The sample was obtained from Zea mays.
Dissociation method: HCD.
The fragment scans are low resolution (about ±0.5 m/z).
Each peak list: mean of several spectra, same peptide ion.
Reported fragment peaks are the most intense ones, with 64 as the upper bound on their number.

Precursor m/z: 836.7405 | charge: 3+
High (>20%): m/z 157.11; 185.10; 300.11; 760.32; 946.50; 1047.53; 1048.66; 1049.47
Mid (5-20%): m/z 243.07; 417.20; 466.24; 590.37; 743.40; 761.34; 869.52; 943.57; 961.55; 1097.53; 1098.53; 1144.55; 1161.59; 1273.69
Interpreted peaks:
157.11: y1-H2O
243.07: b2-H2O
417.20: y8++
946.50: y9
1047.53: y10
1273.69: y12
Match: M[+15.9949]IC[+57.0215]SGDQAQEVIITNDGATILSR, probability 60%